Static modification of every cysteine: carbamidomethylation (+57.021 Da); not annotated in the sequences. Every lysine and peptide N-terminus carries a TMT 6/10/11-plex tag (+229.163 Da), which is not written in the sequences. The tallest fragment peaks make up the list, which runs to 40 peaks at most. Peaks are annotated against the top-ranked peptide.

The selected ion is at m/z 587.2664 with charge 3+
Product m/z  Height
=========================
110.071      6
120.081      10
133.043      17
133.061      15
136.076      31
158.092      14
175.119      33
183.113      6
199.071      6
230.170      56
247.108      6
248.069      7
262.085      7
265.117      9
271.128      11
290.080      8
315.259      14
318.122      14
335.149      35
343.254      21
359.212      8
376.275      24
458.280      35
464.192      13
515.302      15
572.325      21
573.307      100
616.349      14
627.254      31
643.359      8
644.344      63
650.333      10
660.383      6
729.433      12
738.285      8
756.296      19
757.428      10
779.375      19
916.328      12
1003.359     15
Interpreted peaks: imm C(cam) at 133.043 | imm Y at 136.076 | y1-NH3 at 158.092 | y1 at 175.119 | tag ion at 230.170 | int SC at 248.069 | int CE-CO at 262.085 | int CE at 290.080 | a1 at 315.259 | y2-NH3 at 318.122 | y2 at 335.149 | b1 at 343.254 | b2 at 458.280 | y3 at 464.192 | b3 at 573.307 | a4 at 616.349 | y4 at 627.254 | b4 at 644.344 | a5 at 729.433 | y5-H2O at 738.285 | y5 at 756.296 | b5 at 757.428 | y6 at 916.328 | y7 at 1003.359
Interpretation: IN(deam)DALSCEYECR, probability 99%
Chemical formula: C69[13C]4H115N18[15N]O27S2
Monoisotopic mass: 1758.7756 Da
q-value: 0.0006
Protein: Protein FAM98B (FAM98B, Q52LJ0)
Location: 210-221
Organism: Homo sapiens
Observed mass: 1758.777 Da
Residues whose order the peaks leave open: none

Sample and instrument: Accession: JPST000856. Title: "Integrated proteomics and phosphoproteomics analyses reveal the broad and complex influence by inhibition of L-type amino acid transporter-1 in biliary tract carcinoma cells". The sample derives from Homo sapiens. Experimental condition: strain: KKU-213; material: biliary tract cancer cells; extract: whole proteome. The digesting enzyme was trypsin. Instrument for these spectra: Q Exactive.